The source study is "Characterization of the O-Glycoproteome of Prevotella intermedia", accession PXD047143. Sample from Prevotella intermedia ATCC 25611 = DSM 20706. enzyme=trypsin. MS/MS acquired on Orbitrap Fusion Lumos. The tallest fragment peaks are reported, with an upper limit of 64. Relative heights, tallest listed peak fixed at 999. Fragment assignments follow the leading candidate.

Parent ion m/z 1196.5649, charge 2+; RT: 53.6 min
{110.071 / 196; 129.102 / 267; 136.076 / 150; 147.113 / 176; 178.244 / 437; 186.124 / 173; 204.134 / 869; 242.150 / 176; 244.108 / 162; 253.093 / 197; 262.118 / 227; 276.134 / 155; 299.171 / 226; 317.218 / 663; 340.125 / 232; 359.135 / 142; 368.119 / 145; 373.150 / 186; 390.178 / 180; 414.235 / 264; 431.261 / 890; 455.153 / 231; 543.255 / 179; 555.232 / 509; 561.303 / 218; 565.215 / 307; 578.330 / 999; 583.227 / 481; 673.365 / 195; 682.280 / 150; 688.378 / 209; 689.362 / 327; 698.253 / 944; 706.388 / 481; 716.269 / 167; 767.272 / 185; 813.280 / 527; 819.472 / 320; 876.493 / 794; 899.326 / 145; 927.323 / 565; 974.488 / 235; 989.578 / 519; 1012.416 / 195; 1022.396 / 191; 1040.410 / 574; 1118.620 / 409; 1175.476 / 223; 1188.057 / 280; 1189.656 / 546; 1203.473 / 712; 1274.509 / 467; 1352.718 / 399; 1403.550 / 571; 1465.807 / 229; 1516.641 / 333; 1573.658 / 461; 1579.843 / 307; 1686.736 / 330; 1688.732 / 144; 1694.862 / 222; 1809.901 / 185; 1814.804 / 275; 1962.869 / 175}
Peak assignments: y1 +K = 147.113 | y2 +G = 204.134 | y3 +L = 317.218 | y4 +N = 431.261 | y5 +F = 578.330 | y6 +Q = 706.388 | y7 +L = 819.472 | y8 +G = 876.493 | y9 +L = 989.578 | y10 +E = 1118.620 | y11 +A = 1189.656 | y12 +Y = 1352.718 | y13 +L = 1465.807 | y14 +N = 1579.843 | y15 +N(+0.98) = 1694.862 | y16 +D = 1809.901 | b2 +GW = 244.108 | b3 +D = 359.135 | b5 +SH = 583.227 | b6 +D = 698.253 | b7 +N(+0.98) = 813.280 | b8 +N = 927.323 | b9 +L = 1040.410 | b10 +Y = 1203.473 | b11 +A = 1274.509 | b12 +E = 1403.550 | b13 +L = 1516.641 | b14 +G = 1573.658 | b15 +L = 1686.736 | b16 +Q = 1814.804 | y1-18 = 129.102 | y2-18 = 186.124 | y4-17 = 414.235 | y5-17 = 561.303 | y6-17 = 689.362 | b5-18 = 565.215 | b9-18 = 1022.396 | a5 = 555.232 | a8 = 899.326 | a9 = 1012.416 | a10 = 1175.476 | prec-17^2+ = 1188.057 | int(LQ) = 242.150 | int(HD) = 253.093 | int(FN) = 262.118 | int(QF) = 276.134 | int(GLQ) = 299.171 | int(DSH) = 340.125 | int(HDN(+0.98)) = 368.119 | int(QFN) = 390.178 | int(DSHD) = 455.153 | Imm-H = 110.071 | Imm-Y = 136.076
Putative peptide: GWDSHDN(+0.98)NLYAELGLQFNLGK
Reliability: strong
Runners-up: none found
Error: +0.9 ppm
Intensity explained: 90%
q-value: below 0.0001
Neutral mass: 2391.115 Da
Order taken from the database: G1-W2, S4-H5